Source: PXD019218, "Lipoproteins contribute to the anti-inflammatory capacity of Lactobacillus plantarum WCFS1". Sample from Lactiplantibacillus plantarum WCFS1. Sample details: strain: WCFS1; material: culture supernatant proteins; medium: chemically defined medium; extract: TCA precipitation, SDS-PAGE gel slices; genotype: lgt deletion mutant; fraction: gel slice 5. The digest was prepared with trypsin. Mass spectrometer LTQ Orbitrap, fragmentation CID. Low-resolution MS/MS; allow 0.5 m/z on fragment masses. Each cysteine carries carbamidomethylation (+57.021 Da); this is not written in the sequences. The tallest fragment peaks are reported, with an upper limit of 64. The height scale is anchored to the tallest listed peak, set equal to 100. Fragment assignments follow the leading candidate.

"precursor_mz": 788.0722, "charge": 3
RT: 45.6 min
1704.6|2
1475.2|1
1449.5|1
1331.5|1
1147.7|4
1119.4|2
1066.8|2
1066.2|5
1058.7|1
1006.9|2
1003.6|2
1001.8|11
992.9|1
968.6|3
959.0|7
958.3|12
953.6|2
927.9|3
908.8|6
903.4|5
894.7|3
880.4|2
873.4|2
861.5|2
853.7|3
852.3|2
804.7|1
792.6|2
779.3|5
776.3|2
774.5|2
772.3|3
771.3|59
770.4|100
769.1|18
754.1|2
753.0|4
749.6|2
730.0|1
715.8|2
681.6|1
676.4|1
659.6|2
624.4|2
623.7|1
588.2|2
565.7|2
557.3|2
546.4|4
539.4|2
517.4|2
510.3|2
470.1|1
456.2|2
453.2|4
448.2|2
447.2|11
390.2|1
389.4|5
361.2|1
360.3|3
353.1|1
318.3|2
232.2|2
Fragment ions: 232.2 = y2 +GR, 360.3 = y3 +Q, 447.2 = y4 +S, 546.4 = y5 +V, 659.6 = y6 +L, 774.5 = y7 +D, 565.7 = y10++ +QS(+27.99)I, 903.4 = y16++, 557.3 = b6, 958.3 = b18++, 1066.2 = b20++ +SQ, 894.7 = y16-H2O++, 1001.8 = y18-H2O++ or b19++, 448.2 = y4 13C
Candidate peptides: {"LGATITPTDSFQQS(+27.99)IDLVSQGR": 0.25, "LGATITPTDS(+27.99)FQQSIDLVSQGR": 0.10}
The peaks do not settle the modification site.